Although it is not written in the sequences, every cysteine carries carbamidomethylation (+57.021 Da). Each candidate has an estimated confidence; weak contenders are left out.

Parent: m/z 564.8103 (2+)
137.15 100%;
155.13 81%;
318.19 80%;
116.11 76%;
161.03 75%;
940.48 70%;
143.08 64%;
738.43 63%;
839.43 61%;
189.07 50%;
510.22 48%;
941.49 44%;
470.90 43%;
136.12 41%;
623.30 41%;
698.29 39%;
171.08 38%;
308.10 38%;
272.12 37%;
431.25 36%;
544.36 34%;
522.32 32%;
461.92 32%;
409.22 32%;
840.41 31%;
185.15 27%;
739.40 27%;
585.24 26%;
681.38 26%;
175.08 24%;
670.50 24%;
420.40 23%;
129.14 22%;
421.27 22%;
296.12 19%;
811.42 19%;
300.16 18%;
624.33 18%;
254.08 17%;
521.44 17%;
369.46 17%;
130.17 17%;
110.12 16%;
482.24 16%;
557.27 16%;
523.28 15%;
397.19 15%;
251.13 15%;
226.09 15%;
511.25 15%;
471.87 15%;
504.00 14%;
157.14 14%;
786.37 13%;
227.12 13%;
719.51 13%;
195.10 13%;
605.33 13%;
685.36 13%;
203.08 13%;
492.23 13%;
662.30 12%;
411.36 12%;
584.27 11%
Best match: STTTGHLIYK[+8.0142], 0.99
Mods: a heavy SILAC label on K10
Formula: C44[13C]6H81N11[15N]2O16
Calculated mass: 1127.6066 Da
Error: -0.5 ppm
Bonds covered: 9 of 9
Observed mass: 1127.606 Da
Explained peaks: 110.12: imm. H; 136.12: imm. Y; 137.15: y1-H2O; 155.13: y1; 161.03: a2; 171.08: b2-H2O; 189.07: b2; 272.12: b3-H2O; 300.16: y2-H2O; 318.19: y2; 420.40: y7²⁺; 431.25: y3; 470.90: y8²⁺; 521.44: y9²⁺; 544.36: y4; 557.27: a6; 585.24: b6; 681.38: y5; 698.29: b7; 738.43: y6; 739.40: y6 iso1; 811.42: b8; 839.43: y7; 840.41: y7 iso1; 940.48: y8; 941.49: y8 iso1

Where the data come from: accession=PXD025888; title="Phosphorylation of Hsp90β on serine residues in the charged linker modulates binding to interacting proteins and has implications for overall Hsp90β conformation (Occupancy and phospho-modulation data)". The sample material stems from Homo sapiens. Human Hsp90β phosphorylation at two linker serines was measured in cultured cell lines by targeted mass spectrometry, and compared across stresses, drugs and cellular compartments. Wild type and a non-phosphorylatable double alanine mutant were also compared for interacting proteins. Source instrument: Orbitrap Fusion. The fragment scans are low resolution (about ±0.5 m/z).